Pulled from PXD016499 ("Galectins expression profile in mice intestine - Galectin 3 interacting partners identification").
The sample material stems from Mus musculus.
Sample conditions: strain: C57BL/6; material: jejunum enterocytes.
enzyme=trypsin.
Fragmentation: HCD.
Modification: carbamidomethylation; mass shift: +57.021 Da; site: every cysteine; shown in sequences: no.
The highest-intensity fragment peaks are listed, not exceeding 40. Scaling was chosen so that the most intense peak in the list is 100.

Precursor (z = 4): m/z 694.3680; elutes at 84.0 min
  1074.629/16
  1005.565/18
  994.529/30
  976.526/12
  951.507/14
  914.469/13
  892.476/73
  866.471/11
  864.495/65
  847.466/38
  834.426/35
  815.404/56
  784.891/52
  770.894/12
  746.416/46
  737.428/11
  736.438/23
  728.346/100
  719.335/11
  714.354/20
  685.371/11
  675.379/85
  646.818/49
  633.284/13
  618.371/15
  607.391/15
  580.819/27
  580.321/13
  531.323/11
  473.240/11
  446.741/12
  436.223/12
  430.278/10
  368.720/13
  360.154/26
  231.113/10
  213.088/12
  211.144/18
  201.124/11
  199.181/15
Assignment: ILTHFHTTPEDYIVIFTAGSTAALR - 90%
Chemical formula: C128H196N32O37
Calculated mass: 2773.4439 Da
Precursor error: -0.4 ppm
Bond coverage: 11 of 24
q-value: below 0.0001
Protein: Molybdenum cofactor sulfurase (Mocos, Q14CH1)
Position in protein: 101-125
Taxon: Mus musculus
Measured neutral mass: 2773.443 Da
Order taken from the database: I1-T8, P9-D11, G19-S20, A22-R25
Marked peaks:
ion	m/z
a2	199.181
y4	430.278
y5	531.323
b11++	646.818
y7	675.379
b12++	728.346
y8	746.416
b13++	784.891
b14++	834.426
y9	847.466
b8	951.507
y10-H2O	976.526
y10	994.529